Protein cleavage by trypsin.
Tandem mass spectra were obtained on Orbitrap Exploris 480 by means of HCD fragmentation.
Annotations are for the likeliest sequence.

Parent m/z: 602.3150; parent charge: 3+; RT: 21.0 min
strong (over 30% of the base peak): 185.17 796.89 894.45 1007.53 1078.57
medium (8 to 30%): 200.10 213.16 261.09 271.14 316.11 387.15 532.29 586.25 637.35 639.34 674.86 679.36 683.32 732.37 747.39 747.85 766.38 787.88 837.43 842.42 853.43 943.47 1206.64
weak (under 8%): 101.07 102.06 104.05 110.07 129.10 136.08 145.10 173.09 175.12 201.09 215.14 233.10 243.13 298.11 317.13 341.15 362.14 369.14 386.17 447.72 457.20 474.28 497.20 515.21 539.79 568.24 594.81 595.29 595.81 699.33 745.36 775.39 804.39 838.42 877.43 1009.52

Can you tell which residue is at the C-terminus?
K = lysine.

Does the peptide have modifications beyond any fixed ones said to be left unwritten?
No, none.

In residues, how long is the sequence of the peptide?
17 amino acid residues.

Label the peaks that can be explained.
474.28,y4+
637.35,y5+ +Y
837.43,y7+ +AE
894.45,y8+ +G
447.72,y8++
1007.53,y9+ +I
1078.57,y10+ +A
539.79,y10++
1206.64,y11+ +Q
639.34,y12++ +A
674.86,y13++ +A
732.37,y14++ +D
796.89,y15++ +E
853.43,y16++ +I
213.16,b2+ +VI
129.10,y1-H2O+
594.81,y11-H2O++
787.88,y15-H2O++
185.17,a2+
173.09,int. AE-CO
200.10,int. AQ
201.09,int. AE
215.14,int. IE-CO
243.13,int. IE
271.14,int. AAQ
298.11,int. EDA-H2O
316.11,int. EDA
386.17,int. DAAQ
387.15,int. EDAA
101.07,imm(Q)
102.06,imm(E)
136.08,imm(Y)

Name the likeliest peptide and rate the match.
VIEDAAQAIGAEYNGRK
ID confidence: 99%
Other possibilities: nothing close
Further peaks fit a co-eluting peptide: METYFSGNVR (2+, m/z 602.28): y1+ 175.12, b2+ 261.09, b3+ 362.14, y5+ 532.29, y6+ 679.36, y7+ 842.42, y8+ 943.47